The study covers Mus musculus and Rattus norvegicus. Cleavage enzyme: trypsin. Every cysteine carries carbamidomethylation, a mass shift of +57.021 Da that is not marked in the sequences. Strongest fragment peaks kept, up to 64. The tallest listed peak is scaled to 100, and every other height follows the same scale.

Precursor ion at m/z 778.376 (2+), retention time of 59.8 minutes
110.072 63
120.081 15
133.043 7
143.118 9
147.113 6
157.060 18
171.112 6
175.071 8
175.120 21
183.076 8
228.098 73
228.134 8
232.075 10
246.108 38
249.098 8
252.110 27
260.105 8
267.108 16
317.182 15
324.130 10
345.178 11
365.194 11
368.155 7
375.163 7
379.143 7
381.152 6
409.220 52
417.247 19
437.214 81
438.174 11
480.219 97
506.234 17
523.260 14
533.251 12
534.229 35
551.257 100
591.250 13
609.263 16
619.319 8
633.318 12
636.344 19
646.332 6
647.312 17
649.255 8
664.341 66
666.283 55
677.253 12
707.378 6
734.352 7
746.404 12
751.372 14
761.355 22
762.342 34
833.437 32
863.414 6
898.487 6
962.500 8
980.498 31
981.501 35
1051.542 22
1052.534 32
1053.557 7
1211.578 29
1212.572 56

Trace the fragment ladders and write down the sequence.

A precursor at m/z 778.376 with charge 2+ means a neutral mass of 1554.737 Da.

y-ion series, C-terminus onward, starting at 19.018 (water plus a proton):
y1 175.120: +156.102 = R
y3 417.247: +242.127 = a gap that could be E + L/I, or K + N
y5 633.318: +216.071 = a gap that could be D + T, or E + S
y6 746.404: +113.086 = L/I
y7 833.437: +87.033 = S
y8 980.498: +147.061 = F
y9 1051.542: +71.044 = A
y10 1211.578: +160.036 = C(+57.02)
The gap from the last y ion to the whole peptide (MH+) is 344.17, which corresponds to a gap (residues unknown)

Start at 1.007 (a proton) and follow the b series from the N-terminus:
b2 175.071: +174.064 = possibly S + S
b3 246.108: +71.037 = A
b4 345.178: +99.070 = V

Partial sequence: {174.064}AVCAFSL{216.071}{242.127}R. I and L are not distinguished.

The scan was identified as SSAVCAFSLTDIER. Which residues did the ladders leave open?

Gap 174.064 -> SS (174.064)
Gap 216.071 -> TD (216.075)
Gap 242.127 -> IE (242.127)
Total: 1554.735 Da calculated, 1554.737 Da from the precursor.

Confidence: almost certain, 99%
Assigned peaks: Imm-F (120.081), Imm-C(cam) (133.043), b2-H2O (157.060), b2 (175.071), y1 (175.120), b3-H2O (228.098), b3 (246.108), a4 (317.182), b4 (345.178), internal CAF (379.143), y3 (417.247), y5 (633.318), y11-NH3++ (647.312), y6 (746.404), y7 (833.437), y8-H2O (962.500), y8 (980.498), y8 M+1 (981.501), y9 (1051.542), y10 (1211.578)